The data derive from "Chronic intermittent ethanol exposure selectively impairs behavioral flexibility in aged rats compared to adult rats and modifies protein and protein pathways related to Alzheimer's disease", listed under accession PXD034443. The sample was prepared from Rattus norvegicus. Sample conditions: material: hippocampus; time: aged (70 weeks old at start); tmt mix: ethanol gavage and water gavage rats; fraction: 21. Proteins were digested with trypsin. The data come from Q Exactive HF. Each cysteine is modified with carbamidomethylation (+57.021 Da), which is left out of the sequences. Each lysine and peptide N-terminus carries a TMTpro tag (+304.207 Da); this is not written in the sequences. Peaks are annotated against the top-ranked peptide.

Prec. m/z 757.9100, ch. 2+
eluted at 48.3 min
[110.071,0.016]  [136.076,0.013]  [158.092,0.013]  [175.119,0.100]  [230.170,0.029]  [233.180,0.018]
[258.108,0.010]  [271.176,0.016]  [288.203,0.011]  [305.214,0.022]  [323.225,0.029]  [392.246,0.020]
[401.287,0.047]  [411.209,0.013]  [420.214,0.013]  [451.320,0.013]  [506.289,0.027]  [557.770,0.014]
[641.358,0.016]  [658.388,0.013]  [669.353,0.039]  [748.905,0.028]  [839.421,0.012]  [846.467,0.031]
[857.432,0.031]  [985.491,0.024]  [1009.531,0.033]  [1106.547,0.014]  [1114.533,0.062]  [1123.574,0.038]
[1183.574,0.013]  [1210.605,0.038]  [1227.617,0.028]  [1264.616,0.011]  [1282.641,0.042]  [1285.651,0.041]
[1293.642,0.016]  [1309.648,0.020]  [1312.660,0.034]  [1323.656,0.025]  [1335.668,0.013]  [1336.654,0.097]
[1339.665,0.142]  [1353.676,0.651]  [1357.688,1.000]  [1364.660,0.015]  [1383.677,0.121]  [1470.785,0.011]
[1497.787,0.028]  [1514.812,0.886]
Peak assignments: 175.119 [y1], 288.203 [y2], 401.287 [y3], 658.388 [y5], 846.467 [y7], 1009.531 [y8], 1123.574 [y9], 392.246 [b1], 506.289 [b2], 669.353 [b3], 857.432 [b5], 985.491 [b6], 1114.533 [b7], 1227.617 [b8], 158.092 [y1-NH3], 271.176 [y2-NH3], 1106.547 [y9-NH3], 839.421 [b5-H2O], 641.358 [a3], 748.905 [prec-H2O 2+], 1514.812 [prec], 136.076 [Y immonium], 305.214 [tag ion]
Possible identities:
1) SNYSTQELLR	0.99
Mods: only the fixed ones
Theoretical neutral mass: 1513.8061 Da
Precursor error: -0.4 ppm
Matched intensity: 38%
Backbone bonds with an ion: 8 of 9
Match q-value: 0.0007
Protein's organism: Rattus norvegicus
Measured neutral mass: 1513.805 Da
Termini: one end was not made by the enzyme
Order not fixed by the main ion series: S4-T5